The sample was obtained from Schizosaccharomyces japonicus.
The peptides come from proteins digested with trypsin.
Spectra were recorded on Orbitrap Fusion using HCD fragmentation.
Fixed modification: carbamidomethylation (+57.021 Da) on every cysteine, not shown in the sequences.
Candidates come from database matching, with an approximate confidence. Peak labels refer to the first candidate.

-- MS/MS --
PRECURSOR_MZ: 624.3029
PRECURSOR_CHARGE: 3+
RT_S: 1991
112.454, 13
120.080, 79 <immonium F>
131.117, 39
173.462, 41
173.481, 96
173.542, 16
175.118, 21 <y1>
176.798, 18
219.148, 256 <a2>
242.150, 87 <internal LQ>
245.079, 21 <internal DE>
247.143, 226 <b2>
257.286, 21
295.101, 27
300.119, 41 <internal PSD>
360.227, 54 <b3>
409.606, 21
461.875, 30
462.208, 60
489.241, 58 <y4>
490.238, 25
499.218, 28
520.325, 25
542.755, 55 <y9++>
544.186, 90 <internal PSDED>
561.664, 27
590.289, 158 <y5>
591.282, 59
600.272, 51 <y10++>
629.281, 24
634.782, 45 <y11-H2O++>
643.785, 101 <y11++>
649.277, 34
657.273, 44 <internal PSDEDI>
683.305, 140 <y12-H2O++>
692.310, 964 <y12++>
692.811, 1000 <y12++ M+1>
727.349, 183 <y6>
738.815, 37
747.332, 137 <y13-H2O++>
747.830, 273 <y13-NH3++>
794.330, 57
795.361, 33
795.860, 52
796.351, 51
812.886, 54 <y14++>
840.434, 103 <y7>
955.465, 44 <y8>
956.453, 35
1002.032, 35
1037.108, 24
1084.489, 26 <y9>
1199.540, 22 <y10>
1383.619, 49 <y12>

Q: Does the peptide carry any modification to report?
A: Nope.

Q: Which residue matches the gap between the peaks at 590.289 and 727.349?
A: The observed gap, 137.060, agrees with the residue mass of histidine (H), 137.059.

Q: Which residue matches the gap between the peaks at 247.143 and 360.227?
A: It works out to 113.084, which fits leucine or isoleucine (L/I) (residue mass 113.084).

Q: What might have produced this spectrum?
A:
1) FVLQPSDEDIHTANER, very strong

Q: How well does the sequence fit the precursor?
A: Calculation gives m/z 624.3025, hence an error of +0.6 ppm.